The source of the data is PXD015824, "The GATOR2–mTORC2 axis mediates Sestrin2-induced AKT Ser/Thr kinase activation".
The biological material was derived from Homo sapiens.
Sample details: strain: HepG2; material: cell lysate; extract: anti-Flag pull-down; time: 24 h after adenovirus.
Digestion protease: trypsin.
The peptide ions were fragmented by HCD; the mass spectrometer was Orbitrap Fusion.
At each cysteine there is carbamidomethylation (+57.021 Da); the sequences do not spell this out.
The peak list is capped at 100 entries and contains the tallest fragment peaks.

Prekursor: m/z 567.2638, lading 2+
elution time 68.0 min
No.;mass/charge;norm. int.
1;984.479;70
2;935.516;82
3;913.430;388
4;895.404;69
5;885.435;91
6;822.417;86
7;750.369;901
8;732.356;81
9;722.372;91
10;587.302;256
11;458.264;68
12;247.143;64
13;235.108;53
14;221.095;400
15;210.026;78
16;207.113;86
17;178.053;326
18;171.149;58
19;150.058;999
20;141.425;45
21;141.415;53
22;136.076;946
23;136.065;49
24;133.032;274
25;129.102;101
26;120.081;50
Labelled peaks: Imm-Y (136.08); y1 (150.06); int. YA-CO (207.11); y2 (221.10); int. YA (235.11); b4 (458.26); b5 (587.30); a6 (722.37); b6-H2O (732.36); b6 (750.37); a7 (885.44); b7 (913.43)
Possible identities: {"KSEIEYYAM": "99%"}
Modifications: none
Chemical formula: C51H76N10O17S
Intensity explained: 76%
Cleavages seen: 5 of 8
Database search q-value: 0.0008
Protein match: Large ribosomal subunit protein eL30 (RPL30, P62888)
Observed mass: 1132.513 Da
Cleavage: one end was not made by the enzyme
Order not fixed by the main ion series: K1-I4